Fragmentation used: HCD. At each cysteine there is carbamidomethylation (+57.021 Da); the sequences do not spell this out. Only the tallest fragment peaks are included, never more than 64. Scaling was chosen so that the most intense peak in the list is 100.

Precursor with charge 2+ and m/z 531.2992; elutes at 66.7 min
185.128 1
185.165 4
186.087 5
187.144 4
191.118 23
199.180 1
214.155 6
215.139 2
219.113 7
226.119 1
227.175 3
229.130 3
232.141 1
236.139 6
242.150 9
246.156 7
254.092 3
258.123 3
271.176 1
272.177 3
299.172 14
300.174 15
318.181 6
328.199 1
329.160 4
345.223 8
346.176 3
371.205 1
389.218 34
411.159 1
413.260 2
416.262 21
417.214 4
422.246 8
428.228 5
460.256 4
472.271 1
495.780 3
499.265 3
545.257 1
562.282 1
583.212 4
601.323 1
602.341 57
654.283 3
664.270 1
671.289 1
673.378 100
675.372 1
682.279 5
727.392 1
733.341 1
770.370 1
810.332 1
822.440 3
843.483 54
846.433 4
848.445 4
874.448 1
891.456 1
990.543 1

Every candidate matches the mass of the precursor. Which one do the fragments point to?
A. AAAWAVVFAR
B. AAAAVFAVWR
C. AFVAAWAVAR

C
Looking at matched b and y ions, we get 4 for A, 5 for B and 12 for C.

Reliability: confident
Annotated peaks: a2+ 191.118 | b2+ 219.113 | y2-NH3+ 229.130 | int. VAA 242.150 | y2+ 246.156 | int. AW 258.123 | b3-H2O+ 300.174 | b3+ 318.181 | y3-NH3+ 328.199 | int. AAW 329.160 | y3+ 345.223 | b4-H2O+ 371.205 | b4+ 389.218 | y4+ 416.262 | y8++ 422.246 | int. VAAW 428.228 | b5+ 460.256 | y9++ 495.780 | y5+ 602.341 | y6+ 673.378 | y7-NH3+ 727.392 | y8+ 843.483